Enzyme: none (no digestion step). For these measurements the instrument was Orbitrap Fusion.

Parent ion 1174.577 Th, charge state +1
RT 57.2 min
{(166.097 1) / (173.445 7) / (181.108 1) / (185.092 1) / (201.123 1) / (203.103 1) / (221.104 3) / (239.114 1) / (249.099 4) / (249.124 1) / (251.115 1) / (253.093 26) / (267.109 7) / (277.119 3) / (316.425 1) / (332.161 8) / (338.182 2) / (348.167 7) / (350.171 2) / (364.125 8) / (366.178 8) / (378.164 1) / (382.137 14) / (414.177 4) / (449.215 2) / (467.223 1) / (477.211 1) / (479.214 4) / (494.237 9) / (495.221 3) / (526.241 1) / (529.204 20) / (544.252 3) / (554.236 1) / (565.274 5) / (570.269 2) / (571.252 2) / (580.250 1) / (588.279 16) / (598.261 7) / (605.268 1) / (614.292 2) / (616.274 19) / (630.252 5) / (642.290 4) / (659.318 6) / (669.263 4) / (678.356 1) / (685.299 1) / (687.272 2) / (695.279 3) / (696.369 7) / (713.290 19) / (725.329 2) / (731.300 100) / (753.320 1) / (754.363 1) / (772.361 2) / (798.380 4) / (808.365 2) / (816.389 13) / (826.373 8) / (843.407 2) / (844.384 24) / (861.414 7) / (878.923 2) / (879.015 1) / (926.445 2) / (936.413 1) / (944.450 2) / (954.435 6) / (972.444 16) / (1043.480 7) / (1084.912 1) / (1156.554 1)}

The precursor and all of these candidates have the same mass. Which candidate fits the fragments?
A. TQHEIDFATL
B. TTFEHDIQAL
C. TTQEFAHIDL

Answer: B (TTFEHDIQAL).

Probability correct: 0.99
Peak annotations: b2 = 203.10 | int(EH-CO) = 239.11 | int(EH-H2O) = 249.10 | int(TF) = 249.12 | int(HD) = 253.09 | int(EH) = 267.11 | int(FE) = 277.12 | b3 = 350.17 | int(EHD-H2O) = 364.13 | int(HDI) = 366.18 | int(TFE) = 378.16 | int(EHD) = 382.14 | int(FEH) = 414.18 | b4 = 479.21 | int(HDIQ) = 494.24 | int(EHDI) = 495.22 | int(FEHD) = 529.20 | a5 = 588.28 | b5-H2O = 598.26 | b5 = 616.27 | y6-H2O = 678.36 | y6 = 696.37 | b6-H2O = 713.29 | b6 = 731.30 | a7 = 816.39 | b7-H2O = 826.37 | b7 = 844.38 | a8 = 944.45 | b8-H2O = 954.44 | b8 = 972.44 | b9 = 1043.48 | prec-H2O = 1156.55